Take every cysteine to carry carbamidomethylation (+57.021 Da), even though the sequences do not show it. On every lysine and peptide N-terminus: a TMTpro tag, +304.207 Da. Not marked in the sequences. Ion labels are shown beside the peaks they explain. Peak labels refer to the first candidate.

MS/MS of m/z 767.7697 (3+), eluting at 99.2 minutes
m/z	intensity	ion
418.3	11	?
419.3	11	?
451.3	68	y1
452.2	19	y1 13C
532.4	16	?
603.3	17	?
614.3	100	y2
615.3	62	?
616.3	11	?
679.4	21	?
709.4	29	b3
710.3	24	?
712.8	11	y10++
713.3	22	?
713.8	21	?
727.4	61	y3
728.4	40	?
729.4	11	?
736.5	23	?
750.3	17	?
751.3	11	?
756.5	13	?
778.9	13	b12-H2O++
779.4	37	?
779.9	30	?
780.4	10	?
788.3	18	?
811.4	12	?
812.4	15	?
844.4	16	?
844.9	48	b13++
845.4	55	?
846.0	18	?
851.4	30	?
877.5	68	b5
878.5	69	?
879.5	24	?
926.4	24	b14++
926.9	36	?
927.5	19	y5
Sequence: YQLPAPPESSSILYK (99%)
Molecular formula: C95[13C]14H171N19[15N]4O30 | Mass error: -1.8 ppm | Backbone bonds with an ion: 6 of 14 | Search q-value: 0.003 | Source protein: TBC1 domain family member 31 (TBC1D31, Q96DN5) | Measured neutral mass: 2300.287 Da | Order not fixed by the main ion series: Y1-L3, P4-A5, P6-S10, S11-I12

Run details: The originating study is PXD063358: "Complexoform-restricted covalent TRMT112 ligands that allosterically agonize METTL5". The sample material stems from Homo sapiens. Digestion was done with trypsin. The data were collected using CID fragmentation. Fragment m/z values are accurate only to about 0.5.